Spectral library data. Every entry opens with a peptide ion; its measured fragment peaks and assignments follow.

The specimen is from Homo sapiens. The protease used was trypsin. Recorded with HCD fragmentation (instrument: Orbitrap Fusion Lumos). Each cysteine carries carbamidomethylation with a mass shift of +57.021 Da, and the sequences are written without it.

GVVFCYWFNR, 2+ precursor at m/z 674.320
120.081 161 F immonium
129.102 231 a2
141.821 76
143.830 61
143.842 70
147.959 121
147.969 69
157.097 143 b2
175.119 117 y1
178.217 629
211.144 143
219.148 149 int VF-28
244.168 83
247.145 87 int VF
256.166 283 b3
436.234 219 y3
438.913 83
582.824 90
622.312 305 y4
658.150 108
734.375 94
785.375 611 y5
945.405 733 y6
1092.473 999 y7
1191.536 259 y8
Chance of being right: 0.99

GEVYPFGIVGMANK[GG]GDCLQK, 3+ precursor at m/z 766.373
159.076 208 a2
178.206 261
178.226 400
187.071 694 b2
201.123 60
217.134 154 int PF-28
235.145 145
240.130 56
245.128 76 int PF
258.146 199 a3
275.170 80 y2
286.140 770 b3
302.150 311 int PFG
387.240 315
415.234 348 int PFGI
421.208 97 a4
437.741 53
449.199 58 b4
458.343 60
514.304 198 int PFGIV
538.764 59 y8^2
548.287 146 y4
550.298 73
616.977 143
634.331 74
639.782 58
668.311 89 y11^2
671.996 71
713.358 93
717.847 117 y12^2
718.339 87
720.335 347 y6
773.409 76
774.393 78 y13^2
794.894 79
802.901 134 y14^2
803.396 153 y14^2 isotope
867.937 71
876.955 65
877.421 93
916.947 98
924.961 999 y16^2
962.473 106 y7
1006.489 342 y17^2
1076.519 169 y8
1129.583 105
1147.549 201 y9
1148.555 208 y9 isotope
1278.582 123 y10
1302.647 72
1335.612 827 y11
1434.684 490 y12
1604.791 116 y14
Chance of being right: 0.99

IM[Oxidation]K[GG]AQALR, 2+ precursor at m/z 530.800
115.075 123
119.783 107
121.685 116
129.102 142
139.784 117
145.196 143
147.957 140
147.968 156
178.216 999
180.101 182
263.602 161
404.725 305
474.263 219 y7^2
481.761 176
487.299 167 y4
498.803 261 parent-64^2
558.335 229 y5
686.004 149
800.478 411 y6
Chance of being right: 0.99

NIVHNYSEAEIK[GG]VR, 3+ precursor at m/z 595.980
173.803 112
175.119 182 y1
178.210 999
178.229 270
200.138 387 a2
228.132 142 b2
237.134 155 int VH
274.190 161 y2
351.578 133
365.088 127
516.325 710 y3
629.408 677 y4
659.621 147
660.344 169
741.360 259 b6
758.454 541 y5
810.386 155 b7-18
829.488 376 y6
939.422 154 b8-18
957.444 257 b8
1028.480 254 b9
1045.559 160 y8
1157.527 243 b10
1158.548 152
Chance of being right: 0.99